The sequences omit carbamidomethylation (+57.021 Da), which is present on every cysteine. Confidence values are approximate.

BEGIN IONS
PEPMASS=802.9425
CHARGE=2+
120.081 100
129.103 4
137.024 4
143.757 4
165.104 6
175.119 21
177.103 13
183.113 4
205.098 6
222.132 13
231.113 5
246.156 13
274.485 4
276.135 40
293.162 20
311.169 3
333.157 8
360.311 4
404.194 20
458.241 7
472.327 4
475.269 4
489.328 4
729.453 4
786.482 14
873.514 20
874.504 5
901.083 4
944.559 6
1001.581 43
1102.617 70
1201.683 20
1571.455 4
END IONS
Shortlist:
#1 AGFQVTGASGSGILIAR - 99%
PTMs: none
Molecular formula: C70H117N21O22
Monoisotopic mass: 1603.8682 Da
Precursor error: +1.4 ppm
Backbone bonds with an ion: 11 of 16
Protein's organism: Sordaria macrospora
Neutral mass: 1603.870 Da
Marked peaks:
F immonium: 120.081
y(1): 175.119
internal GF-CO: 177.103
internal GF: 205.098
y(2): 246.156
b(3): 276.135
internal GFQ: 333.157
b(4): 404.194
y(4): 472.327
y(7): 729.453
y(8): 786.482
y(9): 873.514
y(10): 944.559
y(11): 1001.581
y(12): 1102.617
y(13): 1201.683

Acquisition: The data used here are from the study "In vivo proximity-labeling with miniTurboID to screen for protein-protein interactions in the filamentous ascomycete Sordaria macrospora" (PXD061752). Sampled organism(s): Sordaria macrospora. Sample details: material: mycelium, biotin affinity-enriched proteins; medium: Biomalt maize medium. Protease used: trypsin. Instrument | Q Exactive HF. The peak lists were processed by MaxQuant, which moves fragments of known charge to their 1+ m/z.